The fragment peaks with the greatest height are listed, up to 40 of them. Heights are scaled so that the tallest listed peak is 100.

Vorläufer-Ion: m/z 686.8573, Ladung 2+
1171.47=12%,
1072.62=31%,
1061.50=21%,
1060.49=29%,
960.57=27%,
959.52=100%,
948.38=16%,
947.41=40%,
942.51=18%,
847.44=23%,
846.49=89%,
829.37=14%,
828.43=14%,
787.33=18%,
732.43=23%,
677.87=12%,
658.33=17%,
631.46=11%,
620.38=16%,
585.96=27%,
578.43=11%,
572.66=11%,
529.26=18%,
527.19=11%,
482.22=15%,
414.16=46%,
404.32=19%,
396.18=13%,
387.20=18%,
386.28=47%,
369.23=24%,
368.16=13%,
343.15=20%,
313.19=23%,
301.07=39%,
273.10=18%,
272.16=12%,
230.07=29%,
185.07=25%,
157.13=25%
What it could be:
#1 GGDALINTQVQEK: 99%
Mods: none
Calculated mass: 1371.6994 Da
Error: +0.5 ppm
Bond coverage: 8 of 12
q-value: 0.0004
Peak identities: 404.32 [y_3]; 631.46 [y_5]; 732.43 [y_6]; 846.49 [y_7]; 959.52 [y_8]; 1072.62 [y_9]; 658.33 [y_12++]; 230.07 [b_3]; 301.07 [b_4]; 414.16 [b_5]; 527.19 [b_6]; 828.43 [y_7-H2O]; 829.37 [y_7-NH3]; 942.51 [y_8-NH3]; 396.18 [b_5-H2O]; 273.10 [a_4]; 386.28 [a_5 or y_3-H2O]; 677.87 [p-H2O++]; 847.44 [y_7 isotope]; 960.57 [y_8 isotope]

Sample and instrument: enzyme=trypsin. Mass spectrometer: Orbitrap Fusion. Fragmentation method: HCD. Fragments were measured at unit resolution, so match them within 0.5 m/z.